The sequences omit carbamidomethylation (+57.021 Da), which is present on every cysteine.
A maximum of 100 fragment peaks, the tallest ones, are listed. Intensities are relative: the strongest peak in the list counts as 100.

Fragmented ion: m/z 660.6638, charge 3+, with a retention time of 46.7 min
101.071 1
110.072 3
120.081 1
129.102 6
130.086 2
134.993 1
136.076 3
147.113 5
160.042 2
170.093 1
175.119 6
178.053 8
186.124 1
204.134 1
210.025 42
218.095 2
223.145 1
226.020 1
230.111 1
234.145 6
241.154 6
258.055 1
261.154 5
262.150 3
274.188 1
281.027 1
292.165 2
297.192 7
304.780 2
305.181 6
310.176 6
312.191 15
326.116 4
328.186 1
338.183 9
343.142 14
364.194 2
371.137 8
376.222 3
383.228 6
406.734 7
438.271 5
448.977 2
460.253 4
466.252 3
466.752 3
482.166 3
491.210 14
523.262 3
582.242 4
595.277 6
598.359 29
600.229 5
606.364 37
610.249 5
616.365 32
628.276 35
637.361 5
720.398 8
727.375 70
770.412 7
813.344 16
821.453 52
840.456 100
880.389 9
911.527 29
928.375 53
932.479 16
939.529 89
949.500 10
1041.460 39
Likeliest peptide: IGEGRDVIVIDNAHDDGGK (0.99)
PTMs: none
Molecular formula: C82H134N26O31
Calculated mass: 1978.9708 Da
Mass error: -0.6 ppm
Cleavages seen: 10 of 18
Order taken from the database: I1-V7, N12-A13
Peak annotations:
mz,ion
110.072,imm H
129.102,y1-H2O
130.086,y1-NH3
147.113,y1
186.124,y2-H2O
204.134,y2
261.154,y3
328.186,int. DVI
364.194,b7++
491.210,y5
628.276,y6
727.375,b7
813.344,y8
840.456,b8
911.527,a9
928.375,y9
939.529,b9
1041.460,y10

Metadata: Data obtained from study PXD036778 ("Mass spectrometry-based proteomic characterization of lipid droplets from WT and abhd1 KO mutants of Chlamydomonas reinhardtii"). This sample is of Chlamydomonas reinhardtii origin. Experimental condition: material: isolated lipid droplets; treatment: nitrogen starvation; genotype: abhd1-2 knockout. The digesting enzyme was trypsin. These spectra were measured on Q Exactive HF.